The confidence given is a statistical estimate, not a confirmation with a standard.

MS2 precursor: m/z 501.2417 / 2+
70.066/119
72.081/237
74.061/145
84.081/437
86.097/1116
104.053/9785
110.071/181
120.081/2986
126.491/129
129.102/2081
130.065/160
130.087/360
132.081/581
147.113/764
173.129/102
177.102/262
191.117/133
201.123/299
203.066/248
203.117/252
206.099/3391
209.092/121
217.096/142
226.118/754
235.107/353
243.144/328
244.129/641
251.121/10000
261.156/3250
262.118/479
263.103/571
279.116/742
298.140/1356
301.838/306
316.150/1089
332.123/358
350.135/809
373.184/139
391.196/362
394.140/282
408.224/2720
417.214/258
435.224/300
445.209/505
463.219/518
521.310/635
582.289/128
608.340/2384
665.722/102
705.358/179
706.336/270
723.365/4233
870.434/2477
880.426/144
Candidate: MFDSLFNK, probability 99%
Theoretical neutral mass: 1000.4688 Da | Precursor mass error: +0.0 ppm | Intensity explained: 86% | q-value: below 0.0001 | Taxon: Sordaria macrospora | Measured neutral mass: 1000.469 Da
Fragment annotation:
147.11  y(1)
261.16  y(2)
408.22  y(3)
521.31  y(4)
608.34  y(5)
723.37  y(6)
870.43  y(7)
279.12  b(2)
394.14  b(3)
129.10  y(1)-H2O
130.09  y(1)-NH3
243.14  y(2)-H2O
244.13  y(2)-NH3
391.20  y(3)-NH3
705.36  y(6)-H2O
706.34  y(6)-NH3
251.12  a(2)
173.13  internal SL-CO
201.12  internal SL
203.07  internal DS
235.11  internal FD-CO
262.12  internal FN
263.10  internal FD
298.14  internal DSL-H2O
316.15  internal DSL
332.12  internal FDS-H2O
350.14  internal FDS
463.22  internal FDSL
84.08  immonium K-NH3
86.10  immonium L/I
104.05  immonium M
120.08  immonium F

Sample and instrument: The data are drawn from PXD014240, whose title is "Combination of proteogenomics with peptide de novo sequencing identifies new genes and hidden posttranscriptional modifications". The sample originates from Sordaria macrospora. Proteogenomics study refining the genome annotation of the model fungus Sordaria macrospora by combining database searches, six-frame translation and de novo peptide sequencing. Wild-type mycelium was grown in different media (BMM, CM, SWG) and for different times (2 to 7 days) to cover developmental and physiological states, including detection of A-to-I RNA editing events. Digestion protease: trypsin.